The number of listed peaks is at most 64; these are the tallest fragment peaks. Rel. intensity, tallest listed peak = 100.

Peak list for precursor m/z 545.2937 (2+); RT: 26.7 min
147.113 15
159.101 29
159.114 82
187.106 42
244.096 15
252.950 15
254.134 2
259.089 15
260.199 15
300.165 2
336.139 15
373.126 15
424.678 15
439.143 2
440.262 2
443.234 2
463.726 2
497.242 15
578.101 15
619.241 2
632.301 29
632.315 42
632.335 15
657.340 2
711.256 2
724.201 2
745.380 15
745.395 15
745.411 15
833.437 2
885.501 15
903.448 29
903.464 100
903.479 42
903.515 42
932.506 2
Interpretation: SVGTLGEADLK
Certainty: 0.99
Elemental formula: C46H80N12O18
Intensity explained: 37%
Measured neutral mass: 1088.573 Da
Residues the ladder does not order: S1-V2, G3-T4, G6-D9
Fragment ions: 147.113: y1, 260.199: y2, 632.315: y6, 745.411: y7, 903.479: y9, 187.106: b2, 443.234: y9-18^2, 440.262: b5-18, 159.114: a2

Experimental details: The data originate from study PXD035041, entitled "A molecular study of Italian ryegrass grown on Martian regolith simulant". The biological material was derived from Lolium multiflorum. The sample: material: root. The digestion used trypsin. The peptides were measured on TripleTOF 6600.